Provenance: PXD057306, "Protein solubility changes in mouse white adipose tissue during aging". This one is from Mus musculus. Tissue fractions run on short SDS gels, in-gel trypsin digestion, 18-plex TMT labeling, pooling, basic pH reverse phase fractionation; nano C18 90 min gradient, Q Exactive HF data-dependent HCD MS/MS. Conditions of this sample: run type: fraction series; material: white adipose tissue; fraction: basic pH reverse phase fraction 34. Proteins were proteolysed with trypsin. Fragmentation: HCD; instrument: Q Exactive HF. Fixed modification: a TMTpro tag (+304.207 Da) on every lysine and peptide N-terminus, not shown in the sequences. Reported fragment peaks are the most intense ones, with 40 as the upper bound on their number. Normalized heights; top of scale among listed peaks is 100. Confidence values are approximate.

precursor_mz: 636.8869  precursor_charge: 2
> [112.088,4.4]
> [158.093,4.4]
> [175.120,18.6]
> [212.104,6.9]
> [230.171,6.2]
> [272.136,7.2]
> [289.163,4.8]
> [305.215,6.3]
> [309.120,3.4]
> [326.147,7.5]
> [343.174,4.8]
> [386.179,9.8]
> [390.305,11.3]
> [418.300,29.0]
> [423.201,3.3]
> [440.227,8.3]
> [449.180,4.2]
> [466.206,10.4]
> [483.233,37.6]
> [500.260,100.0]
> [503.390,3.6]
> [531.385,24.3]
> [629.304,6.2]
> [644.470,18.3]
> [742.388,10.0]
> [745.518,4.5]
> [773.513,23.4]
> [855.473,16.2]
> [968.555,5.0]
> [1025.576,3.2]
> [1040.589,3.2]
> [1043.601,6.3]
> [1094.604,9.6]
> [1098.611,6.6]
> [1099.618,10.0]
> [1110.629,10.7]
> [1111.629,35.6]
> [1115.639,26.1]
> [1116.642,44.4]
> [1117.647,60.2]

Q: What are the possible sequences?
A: LILEPNNR (99%)

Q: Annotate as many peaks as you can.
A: [(500.260, "y4"), (483.233, "y4-NH3"), (418.300, "b1"), (531.385, "b2"), (773.513, "b4"), (175.120, "y1"), (644.470, "b3"), (855.473, "y7"), (390.305, "a1"), (742.388, "y6"), (386.179, "y3-NH3"), (326.147, "internal PNN"), (272.136, "y2-NH3"), (212.104, "internal PN"), (305.215, "intact tag"), (629.304, "y5"), (289.163, "y2"), (745.518, "a4"), (158.093, "y1-NH3"), (112.088, "R-NH3 immonium"), (503.390, "a2")]